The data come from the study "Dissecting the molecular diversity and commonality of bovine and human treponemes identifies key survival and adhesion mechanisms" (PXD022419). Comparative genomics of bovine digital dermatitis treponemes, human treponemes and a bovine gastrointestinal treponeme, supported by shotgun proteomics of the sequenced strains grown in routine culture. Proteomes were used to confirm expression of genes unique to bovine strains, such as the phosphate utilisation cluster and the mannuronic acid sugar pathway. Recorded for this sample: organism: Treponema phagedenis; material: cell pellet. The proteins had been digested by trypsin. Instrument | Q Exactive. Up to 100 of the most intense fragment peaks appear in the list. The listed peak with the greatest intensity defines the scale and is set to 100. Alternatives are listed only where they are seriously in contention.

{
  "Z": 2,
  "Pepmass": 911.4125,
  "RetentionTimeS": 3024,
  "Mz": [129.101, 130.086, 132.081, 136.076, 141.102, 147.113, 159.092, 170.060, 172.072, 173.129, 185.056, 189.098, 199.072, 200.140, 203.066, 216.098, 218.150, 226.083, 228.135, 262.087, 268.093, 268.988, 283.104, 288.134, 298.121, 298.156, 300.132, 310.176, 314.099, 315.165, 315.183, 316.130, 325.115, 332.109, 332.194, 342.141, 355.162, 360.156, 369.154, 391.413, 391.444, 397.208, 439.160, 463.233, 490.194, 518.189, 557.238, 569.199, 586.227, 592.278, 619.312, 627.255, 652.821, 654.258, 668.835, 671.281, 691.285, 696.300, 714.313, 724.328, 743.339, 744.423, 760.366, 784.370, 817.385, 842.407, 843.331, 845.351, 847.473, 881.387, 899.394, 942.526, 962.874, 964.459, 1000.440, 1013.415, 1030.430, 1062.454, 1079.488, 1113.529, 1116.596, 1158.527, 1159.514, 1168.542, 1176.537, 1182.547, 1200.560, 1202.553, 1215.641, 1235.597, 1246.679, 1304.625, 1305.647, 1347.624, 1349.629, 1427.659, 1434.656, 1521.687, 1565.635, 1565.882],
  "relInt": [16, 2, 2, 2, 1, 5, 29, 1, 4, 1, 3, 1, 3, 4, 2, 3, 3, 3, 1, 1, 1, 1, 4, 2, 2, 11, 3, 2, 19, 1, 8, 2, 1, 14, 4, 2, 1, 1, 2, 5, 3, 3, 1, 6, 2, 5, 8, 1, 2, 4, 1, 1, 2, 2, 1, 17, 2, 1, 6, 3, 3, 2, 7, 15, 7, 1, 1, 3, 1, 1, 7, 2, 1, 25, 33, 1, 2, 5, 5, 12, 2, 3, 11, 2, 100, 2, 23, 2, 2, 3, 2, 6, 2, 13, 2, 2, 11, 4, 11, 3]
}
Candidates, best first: {"DSEWKPDFGPAEMNAK": "99%"}
Chemical formula: C80H116N20O27S; Precursor error: +3.6 ppm; Intensity explained: 53%; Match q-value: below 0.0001; Precursor neutral mass: 1820.810 Da; Order taken from the database: D1-S2
Peaks accounted for: 129.10: y_1-H2O | 130.09: y_1-NH3 | 147.11: y_1 | 159.09: imm W | 185.06: b_2-H2O | 200.14: y_2-H2O | 203.07: b_2 | 218.15: y_2 | 288.13: int(EW-CO) | 298.12: int(EW-H2O) | 314.10: b_3-H2O | 315.17: y_3-NH3 | 315.18: int(WK) | 316.13: int(EW) | 332.11: b_3 | 332.19: y_3 | 355.16: int(GPAE) | 360.16: int(PDF) | 463.23: y_4 | 490.19: a_4 | 518.19: b_4 | 592.28: y_5 | 652.82: y_12²⁺ | 743.34: b_6 | 760.37: y_7 | 817.39: y_8 | 964.46: y_9 | 1062.45: b_9 | 1079.49: y_10 | 1158.53: y_11-H2O | 1159.51: b_10 | 1176.54: y_11 | 1304.63: y_12